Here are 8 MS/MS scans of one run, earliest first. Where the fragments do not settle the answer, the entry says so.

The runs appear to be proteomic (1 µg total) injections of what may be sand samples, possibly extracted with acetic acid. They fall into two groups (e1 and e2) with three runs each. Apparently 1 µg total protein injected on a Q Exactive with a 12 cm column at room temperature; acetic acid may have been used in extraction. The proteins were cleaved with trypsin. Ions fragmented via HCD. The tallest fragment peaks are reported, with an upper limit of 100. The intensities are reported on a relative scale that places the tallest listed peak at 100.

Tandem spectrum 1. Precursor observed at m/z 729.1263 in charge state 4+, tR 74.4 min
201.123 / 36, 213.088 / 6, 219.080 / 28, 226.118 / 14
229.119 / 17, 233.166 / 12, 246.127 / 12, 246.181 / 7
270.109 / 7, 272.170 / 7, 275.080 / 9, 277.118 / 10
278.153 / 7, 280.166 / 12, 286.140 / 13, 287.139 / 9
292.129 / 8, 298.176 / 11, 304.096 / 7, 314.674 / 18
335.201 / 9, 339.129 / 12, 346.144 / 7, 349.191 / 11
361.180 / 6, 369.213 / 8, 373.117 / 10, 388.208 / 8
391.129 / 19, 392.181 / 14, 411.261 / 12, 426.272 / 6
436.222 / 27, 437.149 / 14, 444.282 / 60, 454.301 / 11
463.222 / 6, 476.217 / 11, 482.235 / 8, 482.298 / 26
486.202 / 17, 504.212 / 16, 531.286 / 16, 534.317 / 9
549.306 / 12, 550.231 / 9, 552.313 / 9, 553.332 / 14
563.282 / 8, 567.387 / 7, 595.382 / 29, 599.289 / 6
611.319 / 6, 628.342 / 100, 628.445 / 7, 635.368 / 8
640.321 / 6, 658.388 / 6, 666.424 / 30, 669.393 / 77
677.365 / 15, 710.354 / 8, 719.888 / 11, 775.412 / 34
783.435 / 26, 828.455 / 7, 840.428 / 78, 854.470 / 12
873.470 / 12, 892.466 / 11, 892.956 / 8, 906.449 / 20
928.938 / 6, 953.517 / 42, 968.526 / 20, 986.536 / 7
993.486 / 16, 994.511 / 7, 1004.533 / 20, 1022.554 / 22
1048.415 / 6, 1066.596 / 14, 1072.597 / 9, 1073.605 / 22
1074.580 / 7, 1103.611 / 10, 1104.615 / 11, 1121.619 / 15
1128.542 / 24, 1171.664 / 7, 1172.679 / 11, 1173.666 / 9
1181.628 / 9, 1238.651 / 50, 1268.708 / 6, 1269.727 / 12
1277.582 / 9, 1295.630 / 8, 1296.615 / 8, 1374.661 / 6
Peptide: APSLIIAPDGSVLFEC(cam)IC(cam)NANPQPTVK as its M+2 isotope
Match confidence: near certain, 99%
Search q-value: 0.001
Observed mass: 2912.476 Da (M+2 peak)
Labelled peaks: y2 = 246.18; int. PDG = 270.11; int. PSL-H2O = 280.17; int. PSL = 298.18; y6 2+ = 335.20; b4 = 369.21; int. PSLI = 411.26; y4-H2O = 426.27; int. FEC(cam) = 437.15; y4 = 444.28; a5 = 454.30; b5 = 482.30; int. LFEC(cam) = 550.23; a6 = 567.39; b6 = 595.38; b7 = 666.42; y6 = 669.39; y7 = 783.44; y8 = 854.47; y9 = 968.53; b11-H2O = 1004.53; b11 = 1022.55; b12-H2O = 1103.61; b12-H2O iso1 = 1104.62; b12 = 1121.62; y10 = 1128.54

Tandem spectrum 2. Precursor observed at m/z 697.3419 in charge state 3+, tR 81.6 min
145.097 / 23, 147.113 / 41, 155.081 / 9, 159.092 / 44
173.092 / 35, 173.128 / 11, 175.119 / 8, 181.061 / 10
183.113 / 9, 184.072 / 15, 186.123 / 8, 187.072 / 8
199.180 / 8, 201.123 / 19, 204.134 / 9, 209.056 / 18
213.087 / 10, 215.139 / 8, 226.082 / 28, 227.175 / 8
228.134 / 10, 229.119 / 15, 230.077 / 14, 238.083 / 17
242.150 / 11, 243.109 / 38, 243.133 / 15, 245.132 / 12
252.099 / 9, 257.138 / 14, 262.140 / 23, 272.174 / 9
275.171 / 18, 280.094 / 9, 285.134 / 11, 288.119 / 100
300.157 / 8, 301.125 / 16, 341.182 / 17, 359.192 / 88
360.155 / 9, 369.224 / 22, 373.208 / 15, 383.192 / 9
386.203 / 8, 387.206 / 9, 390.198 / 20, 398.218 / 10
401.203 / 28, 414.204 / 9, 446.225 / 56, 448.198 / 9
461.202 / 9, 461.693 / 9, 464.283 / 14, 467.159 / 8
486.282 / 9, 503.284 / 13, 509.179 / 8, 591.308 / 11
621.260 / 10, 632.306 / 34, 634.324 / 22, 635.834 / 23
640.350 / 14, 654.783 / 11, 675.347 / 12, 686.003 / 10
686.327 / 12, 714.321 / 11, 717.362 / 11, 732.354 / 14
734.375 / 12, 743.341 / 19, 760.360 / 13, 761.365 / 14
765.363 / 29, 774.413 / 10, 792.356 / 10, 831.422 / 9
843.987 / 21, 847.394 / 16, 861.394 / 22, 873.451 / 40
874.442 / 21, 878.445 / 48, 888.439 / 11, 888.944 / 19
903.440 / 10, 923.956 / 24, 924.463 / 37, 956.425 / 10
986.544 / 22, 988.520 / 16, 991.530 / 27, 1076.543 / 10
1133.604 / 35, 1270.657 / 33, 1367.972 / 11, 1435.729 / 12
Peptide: NQADN(deam)IYHFLLQWSPDK
Match confidence: likely, 70%
Other candidates: NQADNIYHFLLQWSPDK as its M+1 isotope, long shot, 25%
Observed mass: 2089.004 Da
Labelled peaks for the first candidate: y1 = 147.11; immonium W = 159.09; b2-NH3 = 226.08; b2 = 243.11; y2 = 262.14; y3-H2O = 341.18; y3 = 359.19; int. HFL = 398.22; y4 = 446.23; int. YHF = 448.20; y5 = 632.31; y10 2+ = 635.83; y11 2+ = 717.36; y6-NH3 = 743.34; y6 = 760.36; y13 2+ = 831.42; y7 = 873.45; y14 2+ = 888.94; y15 2+ = 924.46; y8 = 986.54; y9 = 1133.60; y10 = 1270.66

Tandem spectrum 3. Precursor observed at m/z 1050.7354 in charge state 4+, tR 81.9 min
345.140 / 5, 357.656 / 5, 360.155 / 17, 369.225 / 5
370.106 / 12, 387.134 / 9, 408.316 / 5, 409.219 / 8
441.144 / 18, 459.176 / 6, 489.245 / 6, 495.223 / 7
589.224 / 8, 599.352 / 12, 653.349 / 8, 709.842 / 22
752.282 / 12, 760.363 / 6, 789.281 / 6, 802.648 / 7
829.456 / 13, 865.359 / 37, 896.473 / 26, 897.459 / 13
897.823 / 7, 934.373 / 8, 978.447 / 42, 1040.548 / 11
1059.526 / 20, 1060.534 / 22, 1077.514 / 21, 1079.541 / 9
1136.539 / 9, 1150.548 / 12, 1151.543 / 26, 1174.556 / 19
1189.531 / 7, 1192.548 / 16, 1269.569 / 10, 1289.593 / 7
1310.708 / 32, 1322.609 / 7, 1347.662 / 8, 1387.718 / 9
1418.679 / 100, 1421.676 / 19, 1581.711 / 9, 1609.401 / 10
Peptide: SDRDDYLIVDSTNSNDGIENTEN(deam)LVPFDYGSVMLYAR as its M+1 isotope
Match confidence: long shot, 25%
Other candidates: SDRDDYLIVDSTNSNDGIEN(deam)TENLVPFDYGSVMLYAR as its M+1 isotope, long shot, 25%; SDRDDYLIVDSTNSN(deam)DGIENTENLVPFDYGSVMLYAR as its M+1 isotope, long shot, 20%; SDRDDYLIVDSTNSNDGIENTENLVPFDYGSVMLYAR as its M+2 isotope, long shot, 10%
Observed mass: 4198.912 Da (M+1 peak)
Labelled peaks for the first candidate: int. ENT = 345.14; int. PFD = 360.16; y3 = 409.22; b5 = 589.22; y5 = 653.35; y12 2+ = 709.84; b6 = 752.28; b7 = 865.36; y8 = 896.47; b8 = 978.45; y9 = 1059.53; y9 iso1 = 1060.53; b9 = 1077.51; y10 = 1174.56; b10 = 1192.55; y12 = 1418.68; b14 = 1581.71

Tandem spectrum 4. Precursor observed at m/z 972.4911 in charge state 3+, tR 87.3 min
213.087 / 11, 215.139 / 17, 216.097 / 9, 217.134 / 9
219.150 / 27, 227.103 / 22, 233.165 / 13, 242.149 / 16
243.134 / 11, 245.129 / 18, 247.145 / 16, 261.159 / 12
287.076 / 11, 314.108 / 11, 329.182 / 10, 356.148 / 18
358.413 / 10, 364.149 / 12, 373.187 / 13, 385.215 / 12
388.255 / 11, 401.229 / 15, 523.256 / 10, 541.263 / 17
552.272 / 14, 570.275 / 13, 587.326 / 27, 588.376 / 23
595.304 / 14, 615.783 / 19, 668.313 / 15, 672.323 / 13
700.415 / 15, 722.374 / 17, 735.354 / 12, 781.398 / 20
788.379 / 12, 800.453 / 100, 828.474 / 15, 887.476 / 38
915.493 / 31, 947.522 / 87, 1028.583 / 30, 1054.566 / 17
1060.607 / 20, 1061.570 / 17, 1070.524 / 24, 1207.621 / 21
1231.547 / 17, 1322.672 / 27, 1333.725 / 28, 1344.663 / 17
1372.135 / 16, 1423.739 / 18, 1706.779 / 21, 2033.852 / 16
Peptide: IEQLHTGAGYC(cam)LFTDFLFPDSIQLK as its M+2 isotope
Match confidence: near certain, 99%
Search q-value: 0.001
Observed mass: 2914.451 Da (M+2 peak)
Labelled peaks: a2 = 215.14; b2 = 243.13; int. SIQ = 329.18; int. FTD = 364.15; y3 = 388.26; int. DFLF = 523.26; int. PDSIQ = 541.26; y5 = 588.38; b11 2+ = 615.78; b12 2+ = 672.32; b6 = 722.37; y7 = 800.45; y8 = 947.52; y9 = 1060.61; b10 = 1070.52; y12 = 1423.74; b15 = 1706.78

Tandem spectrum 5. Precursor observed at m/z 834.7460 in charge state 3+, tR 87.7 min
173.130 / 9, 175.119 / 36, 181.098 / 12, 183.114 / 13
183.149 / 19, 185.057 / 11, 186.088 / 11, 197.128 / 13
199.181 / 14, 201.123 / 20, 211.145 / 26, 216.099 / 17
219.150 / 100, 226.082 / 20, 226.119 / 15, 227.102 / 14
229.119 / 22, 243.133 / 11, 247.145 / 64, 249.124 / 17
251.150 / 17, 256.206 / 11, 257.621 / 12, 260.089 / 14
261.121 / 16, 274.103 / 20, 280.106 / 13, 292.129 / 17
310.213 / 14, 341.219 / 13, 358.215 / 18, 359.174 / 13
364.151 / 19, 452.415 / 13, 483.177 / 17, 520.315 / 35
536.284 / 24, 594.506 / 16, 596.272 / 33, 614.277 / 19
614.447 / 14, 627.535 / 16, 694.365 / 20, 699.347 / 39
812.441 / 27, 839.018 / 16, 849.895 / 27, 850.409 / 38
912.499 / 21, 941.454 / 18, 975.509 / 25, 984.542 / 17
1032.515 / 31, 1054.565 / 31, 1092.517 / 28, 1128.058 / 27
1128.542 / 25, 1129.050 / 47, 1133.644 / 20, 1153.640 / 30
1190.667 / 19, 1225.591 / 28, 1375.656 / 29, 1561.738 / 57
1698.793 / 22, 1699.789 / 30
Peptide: VFASGDILHWDDLGYLYFVDR as its M+1 isotope
Match confidence: near certain, 99%
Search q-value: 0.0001
Observed mass: 2501.216 Da (M+1 peak)
Labelled peaks: y1 = 175.12; int. ASG = 216.10; a2 = 219.15; b2 = 247.15; int. SGD = 260.09; y4 = 536.28; y5 = 699.35; y6 = 812.44; y13 2+ = 849.90; y7 = 975.51; y8 = 1032.52; y18 2+ = 1092.52; y19 2+ = 1128.06; y11 = 1375.66; y12 = 1561.74; y13 = 1698.79; y13 iso1 = 1699.79

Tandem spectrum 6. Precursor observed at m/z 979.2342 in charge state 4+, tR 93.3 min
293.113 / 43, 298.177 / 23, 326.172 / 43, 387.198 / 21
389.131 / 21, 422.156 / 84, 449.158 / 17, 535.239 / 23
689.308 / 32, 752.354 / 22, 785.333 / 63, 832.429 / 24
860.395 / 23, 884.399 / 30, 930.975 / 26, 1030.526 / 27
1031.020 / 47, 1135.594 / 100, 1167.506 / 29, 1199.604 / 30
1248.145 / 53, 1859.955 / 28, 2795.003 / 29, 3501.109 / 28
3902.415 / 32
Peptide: YEEIPVEATGDDVPQPISLFSDLSLHEWIEENIK as its M+1 isotope
Match confidence: toss-up, 60%
Observed mass: 3912.908 Da (M+1 peak)
Labelled peaks: b2 = 293.11; int. PIS = 298.18; int. PVE = 326.17; int. TGDD = 389.13; b3 = 422.16; b4 = 535.24; y21 3+ = 832.43; b7 = 860.40; y17 2+ = 1030.53; y17 2+ iso1 = 1031.02; y19 2+ = 1135.59; y20 2+ = 1199.60; y21 2+ = 1248.15

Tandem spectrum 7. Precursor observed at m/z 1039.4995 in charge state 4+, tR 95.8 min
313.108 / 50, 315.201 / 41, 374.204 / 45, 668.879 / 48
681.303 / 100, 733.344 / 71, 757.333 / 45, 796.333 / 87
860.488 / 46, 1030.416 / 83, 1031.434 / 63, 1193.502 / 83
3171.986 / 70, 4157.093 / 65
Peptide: GDSFLNVGIQQNVLDVLETQPSTPIYMYSFDYC(cam)NPK as its M+2 isotope
Match confidence: toss-up, 55%
Observed mass: 4153.969 Da (M+2 peak)
Labelled peaks: y5 = 681.30; b7 = 733.34; y6 = 796.33; y8 = 1030.42; y9 = 1193.50

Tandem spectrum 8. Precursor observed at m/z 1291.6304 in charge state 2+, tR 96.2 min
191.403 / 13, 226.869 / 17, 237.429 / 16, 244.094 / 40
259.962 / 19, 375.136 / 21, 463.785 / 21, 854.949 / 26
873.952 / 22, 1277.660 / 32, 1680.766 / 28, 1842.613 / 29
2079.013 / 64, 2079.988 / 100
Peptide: ENMKPDELFEATAQSILSC(cam)LER as its M+1 isotope
Match confidence: toss-up, 60%
Observed mass: 2581.246 Da (M+1 peak)
Labelled peaks: b2 = 244.09; b3 = 375.14; y11 = 1277.66; y18 = 2079.01